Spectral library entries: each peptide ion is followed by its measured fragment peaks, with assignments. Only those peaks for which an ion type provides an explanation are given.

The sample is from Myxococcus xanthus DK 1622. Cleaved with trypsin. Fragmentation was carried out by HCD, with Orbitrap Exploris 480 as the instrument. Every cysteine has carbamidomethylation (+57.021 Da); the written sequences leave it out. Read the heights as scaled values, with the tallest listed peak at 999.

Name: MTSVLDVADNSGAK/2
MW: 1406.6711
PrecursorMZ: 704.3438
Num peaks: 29
270.144 104 internal TSV-18
275.171 64 y3
288.155 44 internal TSV
302.117 528 b3-18
320.129 109 b3
328.188 40 internal VLD
362.202 74 y4
391.203 110 a4
401.185 278 b4-18
419.197 92 b4
476.248 153 y5
504.287 49 a5
514.270 57 b5-18
532.279 32 b5
579.296 33 y12-18(2+)
591.274 199 y6
629.293 24 b6-18
647.304 52 b6
662.310 534 y7
695.345 68 parent-18(2+)
728.369 32 b7-18
761.378 395 y8
799.407 26 b8-18
859.381 31 y9-17
876.405 989 y9
989.490 999 y10
1088.557 191 y11
1175.588 430 y12
1276.627 89 y13
Est. probability: 99%

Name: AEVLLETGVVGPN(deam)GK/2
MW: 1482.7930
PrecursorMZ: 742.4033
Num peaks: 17
300.156 999 b3
319.162 89 y3
385.246 99 a4
413.239 390 b4
416.215 247 y4
473.236 646 y5
498.328 77 a5
526.325 96 b5
572.304 357 y6
671.369 88 y7
728.392 383 y8
829.445 539 y9
940.477 155 y10-18
958.484 795 y10
1071.572 770 y11
1184.651 341 y12
1283.717 75 y13
Est. probability: 95%

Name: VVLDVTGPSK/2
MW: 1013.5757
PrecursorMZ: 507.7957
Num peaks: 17
312.229 13 b3
313.188 18 y3-18
328.186 22 internal VLD
331.198 108 y3
370.208 13 y4-18
388.220 146 y4
408.725 26 y8(2+)
427.256 26 b4
429.233 11 internal LDVT
471.255 16 y5-18
489.267 167 y5
570.328 11 y6-18
588.334 174 y6
703.362 320 y7
798.436 25 y8-18
816.445 999 y8
915.514 116 y9
Est. probability: 99%